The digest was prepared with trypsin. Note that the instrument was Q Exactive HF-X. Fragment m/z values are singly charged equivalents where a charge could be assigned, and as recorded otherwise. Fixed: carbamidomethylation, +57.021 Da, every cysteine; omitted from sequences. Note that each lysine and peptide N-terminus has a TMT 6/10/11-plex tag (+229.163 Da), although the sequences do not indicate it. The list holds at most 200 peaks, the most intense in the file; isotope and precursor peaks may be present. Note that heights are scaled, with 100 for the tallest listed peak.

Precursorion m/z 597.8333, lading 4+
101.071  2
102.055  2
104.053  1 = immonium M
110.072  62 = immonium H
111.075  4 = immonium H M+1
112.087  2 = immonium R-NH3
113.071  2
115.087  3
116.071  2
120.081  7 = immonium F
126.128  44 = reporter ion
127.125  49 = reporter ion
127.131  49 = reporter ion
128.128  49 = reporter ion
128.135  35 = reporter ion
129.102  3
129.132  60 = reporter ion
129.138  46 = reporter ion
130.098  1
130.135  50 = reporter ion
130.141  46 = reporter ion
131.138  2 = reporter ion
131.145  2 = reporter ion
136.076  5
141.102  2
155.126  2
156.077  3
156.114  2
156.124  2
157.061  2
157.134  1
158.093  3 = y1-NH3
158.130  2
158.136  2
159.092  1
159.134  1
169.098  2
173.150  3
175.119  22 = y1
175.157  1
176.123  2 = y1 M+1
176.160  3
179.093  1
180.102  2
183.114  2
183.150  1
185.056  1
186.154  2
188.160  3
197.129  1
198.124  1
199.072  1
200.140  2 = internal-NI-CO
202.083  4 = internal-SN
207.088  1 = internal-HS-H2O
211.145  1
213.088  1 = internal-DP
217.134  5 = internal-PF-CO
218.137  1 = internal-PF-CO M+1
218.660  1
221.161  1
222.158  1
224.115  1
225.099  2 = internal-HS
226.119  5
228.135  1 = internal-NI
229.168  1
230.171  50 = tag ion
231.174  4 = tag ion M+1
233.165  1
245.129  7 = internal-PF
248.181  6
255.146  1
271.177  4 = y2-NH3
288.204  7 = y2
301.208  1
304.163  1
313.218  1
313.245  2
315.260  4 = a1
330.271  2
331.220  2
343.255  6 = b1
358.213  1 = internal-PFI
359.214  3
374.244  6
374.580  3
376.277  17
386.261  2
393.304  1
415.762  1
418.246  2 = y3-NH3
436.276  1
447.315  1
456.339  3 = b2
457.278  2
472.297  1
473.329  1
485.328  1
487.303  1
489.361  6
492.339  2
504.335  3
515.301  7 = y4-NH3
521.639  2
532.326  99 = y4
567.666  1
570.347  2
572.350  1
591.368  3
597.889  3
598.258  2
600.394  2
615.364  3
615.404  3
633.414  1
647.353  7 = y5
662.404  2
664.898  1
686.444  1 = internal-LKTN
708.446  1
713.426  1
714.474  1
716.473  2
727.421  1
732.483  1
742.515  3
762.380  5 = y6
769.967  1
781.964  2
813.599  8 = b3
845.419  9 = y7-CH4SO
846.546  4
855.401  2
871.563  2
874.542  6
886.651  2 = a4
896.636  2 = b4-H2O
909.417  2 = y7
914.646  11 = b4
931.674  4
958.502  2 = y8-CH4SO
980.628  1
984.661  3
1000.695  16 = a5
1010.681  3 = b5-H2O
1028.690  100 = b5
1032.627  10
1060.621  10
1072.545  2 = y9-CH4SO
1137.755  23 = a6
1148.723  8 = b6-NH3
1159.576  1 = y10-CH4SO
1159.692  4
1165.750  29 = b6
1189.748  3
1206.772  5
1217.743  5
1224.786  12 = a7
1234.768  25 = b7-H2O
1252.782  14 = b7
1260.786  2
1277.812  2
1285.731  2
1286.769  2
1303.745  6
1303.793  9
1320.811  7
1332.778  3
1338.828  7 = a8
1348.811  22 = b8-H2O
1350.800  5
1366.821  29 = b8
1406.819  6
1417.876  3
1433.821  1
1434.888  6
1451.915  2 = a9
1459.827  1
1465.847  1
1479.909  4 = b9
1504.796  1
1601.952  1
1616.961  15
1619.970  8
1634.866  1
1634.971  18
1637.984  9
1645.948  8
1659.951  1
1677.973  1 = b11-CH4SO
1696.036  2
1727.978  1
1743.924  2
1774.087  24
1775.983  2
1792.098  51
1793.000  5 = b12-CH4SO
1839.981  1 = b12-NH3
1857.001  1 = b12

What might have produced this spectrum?
ILKTNHSNIM(+15.99)DDPFIR
P(correct): 99%